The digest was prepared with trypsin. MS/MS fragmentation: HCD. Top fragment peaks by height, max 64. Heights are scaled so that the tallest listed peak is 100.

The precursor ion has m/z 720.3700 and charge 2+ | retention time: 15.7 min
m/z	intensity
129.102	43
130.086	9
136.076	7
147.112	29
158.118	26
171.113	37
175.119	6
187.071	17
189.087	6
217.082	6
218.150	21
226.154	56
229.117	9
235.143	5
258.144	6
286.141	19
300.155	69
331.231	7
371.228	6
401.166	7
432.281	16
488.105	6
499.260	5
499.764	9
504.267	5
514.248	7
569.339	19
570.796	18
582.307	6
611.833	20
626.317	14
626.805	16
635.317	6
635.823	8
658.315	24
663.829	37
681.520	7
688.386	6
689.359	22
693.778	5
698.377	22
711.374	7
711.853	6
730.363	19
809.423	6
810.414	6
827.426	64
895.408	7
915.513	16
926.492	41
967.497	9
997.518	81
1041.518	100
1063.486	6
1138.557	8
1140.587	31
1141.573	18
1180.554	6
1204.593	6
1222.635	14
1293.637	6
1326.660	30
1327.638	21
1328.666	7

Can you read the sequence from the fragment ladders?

The 2+ precursor ion, m/z 720.3700, has neutral mass 1438.725 Da.

The y-ion series, read from the C-terminus, with a start of 19.018 (water plus a proton):
y1 147.112: +128.094 = K
y2 218.150: +71.038 = A
y3 331.231: +113.081 = L/I
y4 432.281: +101.050 = T
y5 569.339: +137.058 = H
y6 698.377: +129.038 = tentatively E
y7 827.426: +129.049 = E
y8 926.492: +99.066 = V
y9 1041.518: +115.026 = D
y10 1140.587: +99.069 = V
y ion 1326.660: +186.073 = a gap, perhaps W, or A + D, or E + G
What is left from the last y ion to MH+: 113.07 = L/I

b ions, from the N-terminus, starting at a proton (1.007):
b2 171.113: +170.106 = a gap, perhaps A + V, or G + L/I
b3 300.155: +129.042 = E
b5 514.248: +214.093 = a gap, perhaps D + V
b ion 1293.637: +779.389 = a gap that this step does not resolve
MH+ less water exceeds the last b ion by 128.09, corresponding to K

Joining the ladders at b 171.113 and y 1326.660: 57.03 = G

What the steps support is LGEVDVE(129.038 Da)HTLAK; they leave the rest open. Mass does not tell L from I, so L stands for either.

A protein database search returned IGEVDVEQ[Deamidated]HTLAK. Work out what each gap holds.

129.038 Da is Q[Deamidated], whose residues add up to 129.043.
Its calculated mass is 1438.730 Da, and the precursor gives 1438.725.

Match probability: 0.99
Peak identities: 1041.518 [y9], 300.155 [b3], 827.426 [y7], 129.102 [y1-H2O], 926.492 [y8], 663.829 [y12++], 171.113 [b2], 1140.587 [y10], 1326.660 [y12], 147.112 [y1], 698.377 [y6], 218.150 [y2], 286.141 [internal GEV], 569.339 [y5], 570.796 [y10++], 187.071 [internal GE], 432.281 [y4], 626.805 [y11-NH3++], 626.317 [y11-H2O++], 130.086 [y1-NH3], 229.117 [internal EV], 635.823 [y11++ isotope], 331.231 [y3], 401.166 [internal GEVD], 514.248 [b5], 1293.637 [b12], 1204.593 [b11-H2O], 635.317 [y11++], 711.853 [precursor-NH3++]